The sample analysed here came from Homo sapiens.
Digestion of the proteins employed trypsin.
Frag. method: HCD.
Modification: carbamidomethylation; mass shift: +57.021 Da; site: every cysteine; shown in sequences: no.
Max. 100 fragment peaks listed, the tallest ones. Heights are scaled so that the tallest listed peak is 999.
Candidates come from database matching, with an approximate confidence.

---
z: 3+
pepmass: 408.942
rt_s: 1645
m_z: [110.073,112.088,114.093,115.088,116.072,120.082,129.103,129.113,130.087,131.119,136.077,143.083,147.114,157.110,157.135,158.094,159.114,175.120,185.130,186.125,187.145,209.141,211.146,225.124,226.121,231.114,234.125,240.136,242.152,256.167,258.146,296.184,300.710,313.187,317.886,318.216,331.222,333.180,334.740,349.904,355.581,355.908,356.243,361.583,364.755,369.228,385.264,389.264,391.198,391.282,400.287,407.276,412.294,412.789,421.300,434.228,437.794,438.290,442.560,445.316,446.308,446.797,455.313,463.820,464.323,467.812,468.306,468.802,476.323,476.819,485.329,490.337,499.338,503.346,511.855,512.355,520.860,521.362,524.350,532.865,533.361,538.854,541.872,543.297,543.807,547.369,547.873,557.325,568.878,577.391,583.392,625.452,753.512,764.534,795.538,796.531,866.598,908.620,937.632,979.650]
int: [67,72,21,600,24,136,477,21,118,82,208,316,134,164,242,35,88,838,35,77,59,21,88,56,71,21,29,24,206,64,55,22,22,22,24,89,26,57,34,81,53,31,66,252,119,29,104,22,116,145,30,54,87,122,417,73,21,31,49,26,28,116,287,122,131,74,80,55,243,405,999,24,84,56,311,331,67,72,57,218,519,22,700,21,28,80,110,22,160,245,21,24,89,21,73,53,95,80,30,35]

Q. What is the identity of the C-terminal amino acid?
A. Arginine, written R.

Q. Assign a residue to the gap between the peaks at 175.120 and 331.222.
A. The gap equals 156.102 and corresponds to arginine (R), which has a residue mass of 156.101.

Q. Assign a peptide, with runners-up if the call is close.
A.
1. AALQLKLRRR - 99%

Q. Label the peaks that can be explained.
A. 112.09 [imm R-NH3]; 115.09 [a2]; 129.11 [imm R]; 143.08 [b2]; 157.11 [y1-H2O]; 157.14 [int AL-CO]; 158.09 [y1-NH3]; 175.12 [y1]; 185.13 [int AL]; 242.15 [int LQ]; 256.17 [b3]; 300.71 [y4++]; 313.19 [int ALQ]; 331.22 [y2]; 356.24 [y5-NH3++]; 361.58 [y8+++]; 364.76 [y5++]; 385.26 [y9+++]; 412.79 [y6-NH3++]; 421.30 [y6++]; 476.82 [y7-NH3++]; 485.33 [y7++]; 533.36 [y8-NH3++]; 541.87 [y8++]; 568.88 [y9-NH3++]; 577.39 [y9++]